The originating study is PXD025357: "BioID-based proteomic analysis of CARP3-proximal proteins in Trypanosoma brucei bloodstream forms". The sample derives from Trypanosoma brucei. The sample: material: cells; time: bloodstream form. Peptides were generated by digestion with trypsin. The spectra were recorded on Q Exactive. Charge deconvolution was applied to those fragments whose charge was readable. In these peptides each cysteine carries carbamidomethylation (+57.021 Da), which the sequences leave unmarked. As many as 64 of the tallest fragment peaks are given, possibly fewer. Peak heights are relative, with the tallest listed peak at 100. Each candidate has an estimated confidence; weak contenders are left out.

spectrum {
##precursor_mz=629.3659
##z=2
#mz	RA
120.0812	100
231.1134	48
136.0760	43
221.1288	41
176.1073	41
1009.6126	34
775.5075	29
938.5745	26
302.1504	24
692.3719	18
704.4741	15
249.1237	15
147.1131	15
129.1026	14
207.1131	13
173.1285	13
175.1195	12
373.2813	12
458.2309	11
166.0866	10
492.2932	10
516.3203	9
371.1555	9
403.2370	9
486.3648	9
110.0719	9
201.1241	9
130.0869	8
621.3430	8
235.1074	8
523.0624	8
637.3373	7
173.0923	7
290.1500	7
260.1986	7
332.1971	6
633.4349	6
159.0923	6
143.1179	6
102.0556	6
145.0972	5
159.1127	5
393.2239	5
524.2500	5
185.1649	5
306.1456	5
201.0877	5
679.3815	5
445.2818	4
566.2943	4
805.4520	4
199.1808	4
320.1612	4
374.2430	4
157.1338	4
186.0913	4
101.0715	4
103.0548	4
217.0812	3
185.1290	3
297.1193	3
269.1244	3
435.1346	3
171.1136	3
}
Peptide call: FTAYAAFLLLK, confident
Modifications: none
Explained intensity: 66%
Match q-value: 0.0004
Taxon: Trypanosoma brucei
Measured neutral mass: 1256.717 Da
Labelled peaks: 120.0812 -> immonium F, 231.1134 -> b2-H2O, 136.0760 -> immonium Y, 221.1288 -> a2, 1009.6126 -> y9, 775.5075 -> y7, 938.5745 -> y8, 302.1504 -> b3-H2O, 704.4741 -> y6, 249.1237 -> b2, 147.1131 -> y1, 129.1026 -> y1-H2O, 207.1131 -> internal AY-CO, 373.2813 -> y3, 403.2370 -> internal AAFL, 486.3648 -> y4, 130.0869 -> y1-NH3, 235.1074 -> internal AY, 173.0923 -> internal TA, 290.1500 -> internal AAF, 260.1986 -> y2, 332.1971 -> internal AFL, 633.4349 -> y5, 145.0972 -> internal TA-CO, 306.1456 -> internal AYA, 445.2818 -> internal AFLL, 320.1612 -> b3, 374.2430 -> internal FLL